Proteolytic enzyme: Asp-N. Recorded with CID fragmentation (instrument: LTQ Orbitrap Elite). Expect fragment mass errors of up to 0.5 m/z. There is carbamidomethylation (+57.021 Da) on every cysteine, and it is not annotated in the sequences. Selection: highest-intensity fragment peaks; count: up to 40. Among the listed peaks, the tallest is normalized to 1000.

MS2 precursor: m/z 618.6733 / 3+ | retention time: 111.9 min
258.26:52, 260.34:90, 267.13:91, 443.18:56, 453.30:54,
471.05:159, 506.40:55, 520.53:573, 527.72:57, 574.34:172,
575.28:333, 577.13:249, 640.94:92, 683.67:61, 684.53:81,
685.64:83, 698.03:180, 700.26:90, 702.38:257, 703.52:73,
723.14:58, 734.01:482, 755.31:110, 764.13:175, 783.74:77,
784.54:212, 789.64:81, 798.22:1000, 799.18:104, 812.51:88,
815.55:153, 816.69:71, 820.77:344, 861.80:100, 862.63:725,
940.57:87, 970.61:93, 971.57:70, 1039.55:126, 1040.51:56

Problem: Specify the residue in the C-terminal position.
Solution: L/I, leucine or isoleucine.

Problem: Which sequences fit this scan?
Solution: DVLQRAEQVLQNAEKL - 0.99

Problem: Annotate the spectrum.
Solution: 798.22 is b14^2; 520.53 is b9^2; 820.77 is y14^2; 575.28 is b15^3; 702.38 is y6; 577.13 is b10^2; 784.54 is a7; 698.03 is b12^2; 764.13 is y13^2; 574.34 is y5; 471.05 is b8^2; 815.55 is y7; 1039.55 is b9; 640.94 is b11^2; 700.26 is y12^2; 260.34 is y2; 812.51 is b7; 940.57 is b8; 684.53 is y6-18; 703.52 is y6 isotope; 816.69 is y7 isotope; 1040.51 is b9 isotope

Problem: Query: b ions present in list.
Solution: b7, b8, b9, b10, b11, b12, b14 and b15.

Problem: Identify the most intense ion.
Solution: m/z 798.22: b14^2, the first 14 residues (DVLQRAEQVLQNAE), charge 2+.

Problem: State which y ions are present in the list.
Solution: y2, y5, y6, y7, y12, y13 and y14.

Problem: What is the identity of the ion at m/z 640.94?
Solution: Assignment for m/z 640.94: b11^2, i.e. the first 11 residues (DVLQRAEQVLQ), charge 2+.